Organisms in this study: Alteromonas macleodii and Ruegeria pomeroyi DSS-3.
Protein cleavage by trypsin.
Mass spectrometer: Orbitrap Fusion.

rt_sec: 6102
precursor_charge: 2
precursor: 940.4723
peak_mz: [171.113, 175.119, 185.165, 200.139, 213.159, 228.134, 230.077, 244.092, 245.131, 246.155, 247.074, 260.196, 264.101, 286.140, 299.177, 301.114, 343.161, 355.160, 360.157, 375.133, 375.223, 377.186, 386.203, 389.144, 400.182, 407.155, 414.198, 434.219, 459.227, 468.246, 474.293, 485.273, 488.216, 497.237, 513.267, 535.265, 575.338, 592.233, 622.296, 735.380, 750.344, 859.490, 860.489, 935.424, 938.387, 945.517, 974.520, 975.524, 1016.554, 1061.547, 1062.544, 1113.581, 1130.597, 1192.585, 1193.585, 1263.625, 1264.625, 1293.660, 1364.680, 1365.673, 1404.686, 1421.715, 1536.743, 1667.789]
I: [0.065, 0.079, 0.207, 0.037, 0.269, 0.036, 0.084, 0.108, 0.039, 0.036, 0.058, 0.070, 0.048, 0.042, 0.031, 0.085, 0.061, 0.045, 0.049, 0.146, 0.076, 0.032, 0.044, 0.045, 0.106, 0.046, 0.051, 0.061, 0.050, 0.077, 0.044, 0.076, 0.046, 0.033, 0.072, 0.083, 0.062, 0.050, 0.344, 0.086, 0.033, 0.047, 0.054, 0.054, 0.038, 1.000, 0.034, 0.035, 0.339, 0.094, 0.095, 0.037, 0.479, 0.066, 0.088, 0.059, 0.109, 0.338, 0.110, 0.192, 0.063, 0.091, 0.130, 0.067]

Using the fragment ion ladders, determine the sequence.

Charge 2+ and m/z 940.4723 put the neutral mass of the precursor at 1878.930 Da.

Beginning at water plus a proton (19.018), read the y ions from the C-terminus:
y1 175.119: +156.101 = R
y2 246.155: +71.036 = A
y4 434.219: +188.064 = a gap (could be G + M, or S + T, in either order)
y5 535.265: +101.046 = T
y6 622.296: +87.031 = S
y7 735.380: +113.084 = L/I
y9 945.517: +210.137 = a gap (could be L/I + P, in either order)
y10 1016.554: +71.037 = A
y11 1130.597: +114.043 = N
y12 1293.660: +163.063 = Y
y13 1421.715: +128.055 = Q
y14 1536.743: +115.028 = D
y15 1667.789: +131.046 = M
Final y -> MH+: 212.15 = a gap (could be L/I + V, in either order)

With a proton (1.007) as the starting point, the b ladder from the N-terminus reads:
b2 213.159: +212.152 = a gap (could be L/I + V, in either order)
b4 459.227: +246.068 = a gap (could be D + M, in either order)
b6 750.344: +291.117 = a gap (could be Q + Y, in either order)
b8 935.424: +185.080 = a gap (could be A + N, or G + Q, in either order)

From these steps alone: [gap 212.152]MDQYNA[gap 210.137]LST[gap 188.064]AR. L = Leu or Ile.

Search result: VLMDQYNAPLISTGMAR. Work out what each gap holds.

VL weighs 212.152, for the gap of 212.152.
PL weighs 210.137, for the gap of 210.137.
GM weighs 188.062, for the gap of 188.064.
Total: 1878.933 Da calculated, 1878.930 Da from the precursor.

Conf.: firm
What each peak is:
175.119 y1
185.165 a2
213.159 b2
244.092 int DQ
245.131 int LM
246.155 y2
247.074 int MD
360.157 int LMD
375.133 int MDQ
407.155 int DQY
434.219 y4
459.227 b4
488.216 int LMDQ
535.265 y5
622.296 y6
735.380 y7
750.344 b6
935.424 b8
945.517 y9
1016.554 y10
1130.597 y11
1293.660 y12
1404.686 y13-NH3
1421.715 y13
1536.743 y14
1667.789 y15
Likely also present: VADNITAMSDGNLTVDLK, 2+, precursor 938.97. Ions: b2 171.113, y2 260.196, b3 286.140, y3 375.223, b4 400.182, y4 474.293, b5 513.267, y5 575.338, y8 859.490, y10 1061.547, y11 1192.585, y12 1263.625